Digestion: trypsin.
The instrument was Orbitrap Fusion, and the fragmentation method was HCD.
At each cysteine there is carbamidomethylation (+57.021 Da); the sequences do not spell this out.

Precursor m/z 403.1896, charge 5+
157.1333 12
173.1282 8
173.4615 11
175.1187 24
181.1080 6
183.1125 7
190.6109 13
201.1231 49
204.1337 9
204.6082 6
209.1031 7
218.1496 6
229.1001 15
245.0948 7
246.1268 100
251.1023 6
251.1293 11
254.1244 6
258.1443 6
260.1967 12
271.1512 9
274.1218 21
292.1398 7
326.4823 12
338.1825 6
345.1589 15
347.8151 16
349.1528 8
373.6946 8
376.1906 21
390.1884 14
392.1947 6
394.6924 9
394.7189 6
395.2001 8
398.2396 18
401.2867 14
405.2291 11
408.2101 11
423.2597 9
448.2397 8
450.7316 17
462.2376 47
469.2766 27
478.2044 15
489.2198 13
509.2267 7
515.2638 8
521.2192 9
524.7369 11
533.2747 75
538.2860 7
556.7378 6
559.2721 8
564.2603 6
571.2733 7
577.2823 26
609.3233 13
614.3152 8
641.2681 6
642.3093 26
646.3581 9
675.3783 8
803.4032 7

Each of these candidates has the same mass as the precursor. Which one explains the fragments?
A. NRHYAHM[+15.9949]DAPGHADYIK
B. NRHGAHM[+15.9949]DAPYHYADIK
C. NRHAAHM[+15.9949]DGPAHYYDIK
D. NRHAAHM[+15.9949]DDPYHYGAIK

The peptide is NRHYAHM[+15.9949]DAPGHADYIK (A). b and y ions matched: 16 for A, 7 for B, 5 for C and 4 for D.

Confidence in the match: 99%
Peak identities:
* 204.6082 = b3 2+
* 254.1244 = b2-NH3
* 260.1967 = y2
* 271.1512 = b2
* 347.8151 = b8 3+
* 373.6946 = y6 2+
* 390.1884 = b6 2+
* 408.2101 = b3
* 423.2597 = y3
* 450.7316 = y8 2+
* 521.2192 = b8 2+
* 538.2860 = y4
* 556.7378 = b9 2+
* 571.2733 = b4
* 609.3233 = y5
* 614.3152 = a5
* 642.3093 = b5
* 803.4032 = y7